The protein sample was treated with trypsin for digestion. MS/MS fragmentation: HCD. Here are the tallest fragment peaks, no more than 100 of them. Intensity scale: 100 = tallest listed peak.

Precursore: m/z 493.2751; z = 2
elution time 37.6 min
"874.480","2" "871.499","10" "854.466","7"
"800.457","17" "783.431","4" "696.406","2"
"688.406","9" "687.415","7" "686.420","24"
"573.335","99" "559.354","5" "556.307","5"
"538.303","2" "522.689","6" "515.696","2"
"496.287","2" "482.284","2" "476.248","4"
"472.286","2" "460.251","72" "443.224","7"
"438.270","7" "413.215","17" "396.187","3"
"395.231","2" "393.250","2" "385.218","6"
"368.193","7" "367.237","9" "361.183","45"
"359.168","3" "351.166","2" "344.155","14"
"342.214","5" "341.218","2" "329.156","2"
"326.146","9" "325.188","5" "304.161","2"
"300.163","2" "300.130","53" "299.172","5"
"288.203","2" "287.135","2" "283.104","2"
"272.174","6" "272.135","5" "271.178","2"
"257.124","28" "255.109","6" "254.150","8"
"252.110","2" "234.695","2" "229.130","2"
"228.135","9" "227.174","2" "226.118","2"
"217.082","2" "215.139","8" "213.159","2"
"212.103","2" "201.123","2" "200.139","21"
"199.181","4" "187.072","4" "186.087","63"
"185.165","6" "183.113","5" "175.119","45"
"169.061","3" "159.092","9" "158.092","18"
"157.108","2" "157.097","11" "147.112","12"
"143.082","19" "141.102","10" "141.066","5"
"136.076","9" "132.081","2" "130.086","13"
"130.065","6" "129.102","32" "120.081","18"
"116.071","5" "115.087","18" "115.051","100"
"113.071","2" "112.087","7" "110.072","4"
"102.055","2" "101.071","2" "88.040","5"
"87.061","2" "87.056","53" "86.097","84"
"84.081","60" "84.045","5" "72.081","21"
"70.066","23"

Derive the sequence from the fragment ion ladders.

The precursor's neutral mass is 984.536 Da, given m/z 493.2751 and charge 2+.

Beginning at water plus a proton (19.018), read the y ions from the C-terminus:
y1 175.119: +156.101 = R
y2 304.161: +129.042 = E
y3 361.183: +57.022 = G
y4 460.251: +99.068 = V
y5 573.335: +113.084 = L/I
y6 686.420: +113.085 = L/I
y7 800.457: +114.037 = N
y8 871.499: +71.042 = A
From the last y ion to the whole peptide (MH+): 114.04 = a gap consistent with N, or G + G

The b ladder begins at 1.007 (a proton) and is read from the N-terminus:
b? 115.051: +114.044 = a gap consistent with N, or G + G
b? 186.087: +71.036 = A
b? 300.130: +114.043 = N
b? 413.215: +113.085 = L/I

Putting the steps together: [114.044]ANLLVGER. This is not a full sequence. L stands for leucine or isoleucine, which have the same mass.

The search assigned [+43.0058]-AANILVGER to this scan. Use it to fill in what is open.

114.044 Da is [+43.0058]-A, whose residues add up to 114.043.
Calculated mass 984.535 Da; observed 984.536 Da.

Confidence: 99%
Annotated peaks: 175.119 (y1), 304.161 (y2), 361.183 (y3), 460.251 (y4), 573.335 (y5), 686.420 (y6), 800.457 (y7), 871.499 (y8), 115.051 (b1), 186.087 (b2), 300.130 (b3), 413.215 (b4), 157.108 (y1-H2O), 287.135 (y2-NH3), 344.155 (y3-NH3), 443.224 (y4-NH3), 556.307 (y5-NH3), 783.431 (y7-NH3), 854.466 (y8-NH3), 283.104 (b3-NH3), 396.187 (b4-NH3), 87.056 (a1), 158.092 (a2), 272.135 (a3), 385.218 (a4), 129.102 (int VG-CO), 157.097 (int VG), 169.061 (int GE-H2O), 185.165 (int LV-CO), 187.072 (int GE), 199.181 (int IL-CO), 200.139 (int NI-CO), 213.159 (int LV), 227.174 (int IL), 228.135 (int NI), 299.172 (int ANI), 341.218 (int NIL), 72.081 (Imm-V), 84.045 (Imm-E-H2O), 86.097 (Imm-L/I), 102.055 (Imm-E), 112.087 (Imm-R-NH3)